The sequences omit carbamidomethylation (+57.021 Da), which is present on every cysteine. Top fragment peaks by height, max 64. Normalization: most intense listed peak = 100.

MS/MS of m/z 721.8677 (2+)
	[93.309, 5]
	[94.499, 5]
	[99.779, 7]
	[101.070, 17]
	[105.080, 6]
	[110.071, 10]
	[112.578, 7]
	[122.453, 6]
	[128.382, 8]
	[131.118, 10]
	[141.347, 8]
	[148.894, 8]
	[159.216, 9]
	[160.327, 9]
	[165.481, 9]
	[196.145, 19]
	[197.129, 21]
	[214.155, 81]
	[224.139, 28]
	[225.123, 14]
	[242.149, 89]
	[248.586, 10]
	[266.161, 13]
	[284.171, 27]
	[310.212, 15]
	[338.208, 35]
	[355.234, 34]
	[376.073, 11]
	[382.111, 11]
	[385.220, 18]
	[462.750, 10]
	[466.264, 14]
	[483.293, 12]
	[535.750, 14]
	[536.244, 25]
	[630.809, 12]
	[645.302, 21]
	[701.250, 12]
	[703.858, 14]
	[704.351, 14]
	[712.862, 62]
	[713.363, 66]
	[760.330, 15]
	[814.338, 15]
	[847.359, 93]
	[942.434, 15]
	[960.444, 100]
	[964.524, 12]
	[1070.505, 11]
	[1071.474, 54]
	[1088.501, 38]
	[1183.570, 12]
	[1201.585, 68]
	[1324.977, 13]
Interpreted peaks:
* 284.171 = y2 +HK
* 385.220 = y3 +T
* 645.302 = y5 +EM
* 760.330 = y6 +D
* 847.359 = y7 +S
* 960.444 = y8 +L
* 1088.501 = y9 +Q
* 1201.585 = y10 +L
* 242.149 = b2 +QL
* 355.234 = b3 +L
* 483.293 = b4 +Q
* 266.161 = y2-H2O
* 942.434 = y8-H2O
* 1071.474 = y9-NH3
* 535.750 = y9-H2O++
* 536.244 = y9-NH3++
* 1183.570 = y10-H2O
* 224.139 = b2-H2O
* 225.123 = b2-NH3
* 338.208 = b3-NH3
* 466.264 = b4-NH3
* 101.070 = a1
* 214.155 = a2
* 712.862 = parent-H2O++
* 110.071 = imm H
* 713.363 = parent-H2O++ isotope
Potential peptides:
  QLLQLSDEMTHK | confident, 99%
Elemental formula: C61H103N17O21S; Precursor error: -1.8 ppm; Explained intensity: 76%; Cleavages seen: 8 of 11; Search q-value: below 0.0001; Stretches of unproven order: Q1-L2, E8-M9, H11-K12

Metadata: Species of origin: Prevotella intermedia ATCC 25611 = DSM 20706. Sample details: strain: ATCC 25611. enzyme=trypsin. MS instrument: Orbitrap Fusion Lumos.